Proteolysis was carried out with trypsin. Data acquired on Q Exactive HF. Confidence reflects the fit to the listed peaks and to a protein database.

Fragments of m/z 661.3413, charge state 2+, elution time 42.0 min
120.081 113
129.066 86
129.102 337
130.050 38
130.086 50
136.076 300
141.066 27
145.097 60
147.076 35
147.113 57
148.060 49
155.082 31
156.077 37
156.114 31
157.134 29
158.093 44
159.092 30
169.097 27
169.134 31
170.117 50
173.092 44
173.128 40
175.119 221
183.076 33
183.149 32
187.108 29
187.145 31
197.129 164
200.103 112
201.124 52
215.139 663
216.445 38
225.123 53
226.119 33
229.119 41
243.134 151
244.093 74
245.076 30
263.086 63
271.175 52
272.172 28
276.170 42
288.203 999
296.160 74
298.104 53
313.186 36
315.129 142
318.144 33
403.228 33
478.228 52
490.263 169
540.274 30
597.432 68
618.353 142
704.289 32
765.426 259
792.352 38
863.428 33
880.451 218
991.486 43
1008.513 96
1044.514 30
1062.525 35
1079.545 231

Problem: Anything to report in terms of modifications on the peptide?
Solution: No modification to report.

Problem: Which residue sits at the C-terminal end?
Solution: R = arginine.

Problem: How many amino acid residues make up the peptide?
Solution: Length: 11 residues.

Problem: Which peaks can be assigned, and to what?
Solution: y1 +R = 175.12; y2 +L = 288.20; y3 +D = 403.23; y4 +S = 490.26; y5 +K = 618.35; y6 +F = 765.43; y7 +D = 880.45; y8 +Q = 1008.51; y9 +A = 1079.55; y9^2+ = 540.27; b2 +EI = 243.13; y1-NH3 = 158.09; y2-NH3 = 271.18; y7-NH3 = 863.43; y8-NH3 = 991.49; y9-NH3 = 1062.53; b2-H2O = 225.12; b3-H2O = 296.16; a2 = 215.14; internal AQ = 200.10; internal DL-CO = 201.12; internal DL = 229.12; internal QD = 244.09; internal FK = 276.17; internal IAQ = 313.19; internal AQD = 315.13; internal DFKS = 478.23; imm. F = 120.08

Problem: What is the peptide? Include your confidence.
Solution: EIAQDFKSDLR
Assignment confidence: very strong